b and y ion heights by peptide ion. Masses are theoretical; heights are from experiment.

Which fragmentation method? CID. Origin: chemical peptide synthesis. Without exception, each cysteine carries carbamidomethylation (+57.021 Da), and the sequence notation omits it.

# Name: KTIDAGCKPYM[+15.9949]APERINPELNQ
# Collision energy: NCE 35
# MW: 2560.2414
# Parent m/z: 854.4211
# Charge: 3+
#Peak m/z	norm. int.	annotation
1151.072	100	b20++
1208.093	77	b21++
981.482	65	b17++
1209.622	60	y10
1094.530	45	b19++
1217.080	41	y21++
1052.501	32	y18++
827.426	21	y7
1166.557	15	y20++
600.299	14	y5
1110.015	11	y19++
458.261	10	b4
924.461	10	b16++
874.445	8	b8
1016.983	8	y17++
261.119	4	y2
746.350	4	b7
676.820	3	b12++
714.342	3	y6
867.919	3	b15++
983.527	3	y8
988.472	3	y16++
1134.561	3	b10
374.203	2	y3
529.298	2	b5
641.302	2	b11++
725.347	2	b13++
789.868	2	b14++
844.409	2	y14++
908.457	2	y15++
1030.009	2	b18++
1280.659	2	y11
1281.597	2	b11
1112.569	1	y9
$$$$

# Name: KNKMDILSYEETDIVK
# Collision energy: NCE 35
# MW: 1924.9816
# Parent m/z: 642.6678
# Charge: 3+
#Peak m/z	norm. int.	annotation
611.810	100	b10++
890.445	93	b15++
833.425	61	y7
704.383	50	y6
465.758	39	b8++
840.911	38	b14++
542.264	36	y9++
547.289	34	b9++
676.332	33	b11++
498.748	31	y8++
843.476	31	b7
422.241	27	b7++
726.856	26	b12++
575.340	25	y5
730.392	25	b6
1083.520	23	y9
474.292	20	y4
996.488	19	y8
598.806	15	y10++
617.308	14	b5
784.369	13	b13++
930.508	13	b8
842.429	12	y14++
246.181	6	y2
502.281	6	b4
365.699	4	b6++
359.265	3	y3
417.216	3	y7++
712.861	3	y12++
1093.571	3	b9
251.644	2	b4++
352.695	2	y6++
371.240	2	b3
655.348	2	y11++
778.382	2	y13++
899.451	2	y15++
243.145	1	b2
$$$$

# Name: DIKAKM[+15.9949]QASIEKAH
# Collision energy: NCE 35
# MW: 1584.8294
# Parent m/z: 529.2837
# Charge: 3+
#Peak m/z	norm. int.	annotation
679.366	100	y12++
684.367	61	y6
616.321	53	b11++
715.887	53	b13++
615.319	50	y11++
484.251	39	y4
680.369	31	b12++
597.336	22	y5
515.753	14	y9++
156.077	11	y1
442.235	11	y8++
451.742	11	b8++
495.258	11	b9++
755.405	11	y7
227.114	8	y2
229.118	8	b2
355.209	8	y3
428.250	8	b4
579.800	8	y10++
556.345	6	b5
703.381	6	b6
342.687	3	y6++
416.223	3	b7++
551.800	3	b10++
$$$$

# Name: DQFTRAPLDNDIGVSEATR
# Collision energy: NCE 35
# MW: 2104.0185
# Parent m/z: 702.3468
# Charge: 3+
#Peak m/z	norm. int.	annotation
719.368	100	y7
693.847	56	y13++
771.881	49	b14++
637.294	43	b11++
563.278	39	y5
931.474	39	y17++
662.347	14	y6
815.397	14	b15++
832.452	13	y8
722.347	12	b13++
915.437	12	b17++
857.940	10	y16++
476.246	9	y4
648.310	7	b5
729.365	6	y14++
929.484	6	b8
965.961	6	b18++
579.781	5	b10++
1273.581	5	b11
347.204	4	y3
416.730	4	y8++
522.759	4	b9++
807.416	4	y15++
947.479	4	y9
244.093	3	b2
879.918	3	b16++
1061.522	3	y10
276.167	2	y2
391.161	2	b3
465.246	2	b8++
531.265	2	y10++
588.778	2	y11++
1044.511	2	b9
1176.549	2	y11
645.320	1	y12++
$$$$

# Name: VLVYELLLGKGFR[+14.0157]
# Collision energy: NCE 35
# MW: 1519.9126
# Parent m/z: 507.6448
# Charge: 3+
#Peak m/z	norm. int.	annotation
654.887	100	y11++
605.353	31	y10++
213.160	17	b2
711.429	8	y12++
523.821	5	y9++
312.228	4	b3
346.216	3	y6++
459.300	2	y8++
289.674	1	y5++
393.224	1	y3
402.758	1	y7++
475.292	1	b4
$$$$

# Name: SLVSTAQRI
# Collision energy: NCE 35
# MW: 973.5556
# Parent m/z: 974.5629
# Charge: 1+
#Peak m/z	norm. int.	annotation
843.468	100	b8
588.346	13	y5
487.299	12	y4
559.309	11	b6
675.378	10	y6
687.367	7	b7
774.447	7	y7
416.262	4	y3
488.271	4	b5
300.192	3	b3
887.531	3	y8
288.203	2	y2
387.224	2	b4
$$$$

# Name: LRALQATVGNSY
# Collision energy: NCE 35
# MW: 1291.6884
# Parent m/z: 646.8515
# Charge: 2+
#Peak m/z	norm. int.	annotation
853.525	100	b8
556.315	68	b11++
539.246	62	y5
754.457	38	b7
582.372	33	b5
1024.590	29	b10
653.409	20	b6
711.331	18	y7
910.547	17	b9
269.113	15	y2
440.178	13	y4
454.314	13	b4
839.389	9	y8
512.799	8	b10++
1023.511	5	y10
270.192	4	b2
1111.622	4	b11
383.156	3	y3
455.777	3	b9++
640.294	3	y6
341.230	2	b3
590.309	1	y11++
952.473	1	y9
$$$$

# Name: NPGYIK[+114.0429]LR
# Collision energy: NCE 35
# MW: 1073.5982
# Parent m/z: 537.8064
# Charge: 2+
#Peak m/z	norm. int.	annotation
480.785	100	y7++
432.188	40	b4
530.341	37	y3
643.425	35	y4
863.510	14	y6
806.488	12	y5
288.203	10	y2
212.103	7	b2
269.124	7	b3
403.748	5	y5++
787.410	5	b6
900.494	5	b7
175.119	3	y1
322.216	3	y4++
545.272	2	b5
450.751	1	b7++
$$$$

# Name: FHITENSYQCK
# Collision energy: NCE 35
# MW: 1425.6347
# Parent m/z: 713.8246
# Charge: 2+
#Peak m/z	norm. int.	annotation
1142.515	100	y9
1029.431	95	y8
285.135	61	b2
398.219	47	b3
640.290	21	y10++
799.340	20	y6
928.383	18	y7
1120.506	14	b9
628.309	11	b5
307.143	9	y2
640.772	8	b10++
685.297	8	y5
499.266	7	b4
598.265	6	y4
992.447	6	b8
742.352	5	b6
1280.536	5	b10
435.202	3	y3
829.384	3	b7
496.727	1	b8++
$$$$

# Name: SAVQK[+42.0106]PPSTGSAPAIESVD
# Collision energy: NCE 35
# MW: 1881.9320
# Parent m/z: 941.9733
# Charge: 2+
#Peak m/z	norm. int.	annotation
1327.638	100	y14
556.309	53	b5
1153.585	44	b12
730.362	41	y7
1434.759	10	b15
1497.743	10	y15
1046.500	7	y11
782.404	6	b16++
801.399	6	y8
825.920	6	b17++
837.446	6	b8
875.455	6	b18++
1563.801	6	b16
717.883	5	b15++
1082.548	5	b11
386.203	4	b4
449.188	4	y4
888.431	4	y9
1321.675	4	b14
995.516	3	b10
541.777	2	b11++
653.362	2	b6
813.404	2	y16++
862.939	2	y17++
1230.585	2	y13
1625.802	2	y16
625.822	1	b13++
898.457	1	y18++
1133.532	1	y12
$$$$

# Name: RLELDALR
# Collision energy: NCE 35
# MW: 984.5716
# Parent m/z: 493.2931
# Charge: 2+
#Peak m/z	norm. int.	annotation
359.240	100	y3
627.346	95	b5
811.467	22	b7
175.119	19	y1
698.383	19	b6
829.478	13	y7
399.235	12	b3
587.351	12	y5
716.394	8	y6
270.192	5	b2
474.267	5	y4
512.319	4	b4
288.203	2	y2
$$$$

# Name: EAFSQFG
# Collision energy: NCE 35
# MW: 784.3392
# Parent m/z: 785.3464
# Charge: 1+
#Peak m/z	norm. int.	annotation
710.314	100	b6
563.246	67	b5
585.267	18	y5
438.198	11	y4
348.155	6	b3
351.166	6	y3
435.187	4	b4
656.304	2	y6
$$$$